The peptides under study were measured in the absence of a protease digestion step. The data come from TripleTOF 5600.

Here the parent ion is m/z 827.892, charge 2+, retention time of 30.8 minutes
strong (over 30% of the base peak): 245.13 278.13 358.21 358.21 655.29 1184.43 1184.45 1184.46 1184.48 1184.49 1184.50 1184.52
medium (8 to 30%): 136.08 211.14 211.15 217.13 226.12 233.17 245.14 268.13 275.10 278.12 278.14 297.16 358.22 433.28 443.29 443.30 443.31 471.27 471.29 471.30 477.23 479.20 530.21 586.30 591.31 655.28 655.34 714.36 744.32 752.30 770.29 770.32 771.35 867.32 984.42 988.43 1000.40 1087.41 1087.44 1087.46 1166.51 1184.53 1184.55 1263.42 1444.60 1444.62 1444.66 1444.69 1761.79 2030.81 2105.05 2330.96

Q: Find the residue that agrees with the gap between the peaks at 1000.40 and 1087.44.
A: The separation is 87.04, consistent with serine (S) at residue mass 87.03.

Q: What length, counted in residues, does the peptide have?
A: Its length is 14 residues.

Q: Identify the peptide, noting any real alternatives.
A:
1. LPFLPSTEDVYDCR (0.99)

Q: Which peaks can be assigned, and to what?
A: y2 at 278.13 | y5 at 655.29 | y6 at 770.32 | y8 at 1000.40 | y9 at 1087.44 | y10 at 1184.49 | y12 at 1444.66 | y13(2+) at 771.35 | b2 at 211.14 | b3 at 358.21 | b4 at 471.30 | y6-H2O at 752.30 | a4 at 443.30 | immonium Y at 136.08

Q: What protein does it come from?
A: HLA class II histocompatibility antigen, DR alpha chain (HLA-DRA, P01903), residues 176 to 189.

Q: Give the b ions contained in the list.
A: b2, b3 and b4.

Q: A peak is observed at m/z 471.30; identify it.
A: m/z 471.30 is assigned as b4, that is, the first 4 residues (LPFL), charge 1+.